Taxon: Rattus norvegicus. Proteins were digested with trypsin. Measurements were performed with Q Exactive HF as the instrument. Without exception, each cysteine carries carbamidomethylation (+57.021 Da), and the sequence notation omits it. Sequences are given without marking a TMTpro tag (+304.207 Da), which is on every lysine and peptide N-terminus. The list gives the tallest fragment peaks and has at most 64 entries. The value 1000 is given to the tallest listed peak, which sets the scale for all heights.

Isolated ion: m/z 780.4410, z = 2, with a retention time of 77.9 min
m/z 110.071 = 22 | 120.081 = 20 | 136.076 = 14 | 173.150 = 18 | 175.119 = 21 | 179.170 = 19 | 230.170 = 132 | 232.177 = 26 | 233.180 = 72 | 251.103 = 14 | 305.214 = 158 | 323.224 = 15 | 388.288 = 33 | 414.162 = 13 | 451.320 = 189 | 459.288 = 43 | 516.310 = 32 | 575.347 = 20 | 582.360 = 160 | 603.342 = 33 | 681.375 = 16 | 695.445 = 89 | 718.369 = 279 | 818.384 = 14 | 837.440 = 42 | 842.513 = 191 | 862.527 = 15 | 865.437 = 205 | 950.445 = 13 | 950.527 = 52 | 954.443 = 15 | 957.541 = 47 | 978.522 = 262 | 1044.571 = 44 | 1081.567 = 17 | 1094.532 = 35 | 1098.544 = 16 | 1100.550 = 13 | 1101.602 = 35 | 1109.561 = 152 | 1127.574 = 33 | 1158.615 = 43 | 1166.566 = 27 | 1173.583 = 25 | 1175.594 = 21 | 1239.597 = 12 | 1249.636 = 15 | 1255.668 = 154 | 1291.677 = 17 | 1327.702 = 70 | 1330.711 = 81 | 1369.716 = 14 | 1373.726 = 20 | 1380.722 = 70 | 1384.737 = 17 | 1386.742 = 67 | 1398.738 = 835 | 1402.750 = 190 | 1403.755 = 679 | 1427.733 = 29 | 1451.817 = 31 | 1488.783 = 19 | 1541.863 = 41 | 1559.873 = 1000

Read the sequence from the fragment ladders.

The neutral mass of the precursor (m/z 780.4410, 2+) is 1558.867 Da.

Reading the y ions from the C-terminus, with water plus a proton (19.018) as the start:
y1 451.320: +432.302 = K(+304.21)
y2 582.360: +131.040 = M
y3 695.445: +113.085 = L/I
y4 842.513: +147.068 = F
y5 957.541: +115.028 = D
y6 1044.571: +87.030 = S
y7 1101.602: +57.031 = G
y8 1158.615: +57.013 = G
Remainder from the last y ion to MH+: 401.26 = P with the terminal +304.21

b ladder, starting at 1.007 for a proton, read from the N-terminus:
b2 459.288: +458.281 = maybe G + P, after taking off the terminal +304.21; order not shown
b3 516.310: +57.022 = G
b4 603.342: +87.032 = S
b5 718.369: +115.027 = D
b6 865.437: +147.068 = F
b7 978.522: +113.085 = L/I
b8 1109.561: +131.039 = M
Spacing between the final b ion and MH+ minus water: 432.30 = K(+304.21)

The matched peptide reads PGGSDFLMK and has a calculated mass of 1558.867 Da. These steps cannot tell L from I.

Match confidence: 99%
Assignments:
mz,ion
120.081,imm. F
305.214,intact tag
451.320,y1
459.288,b2
516.310,b3
575.347,a4
582.360,y2
603.342,b4
695.445,y3
718.369,b5
837.440,a6
842.513,y4
865.437,b6
950.527,a7
957.541,y5
978.522,b7
1044.571,y6
1081.567,a8
1101.602,y7
1109.561,b8
1158.615,y8
1559.873,p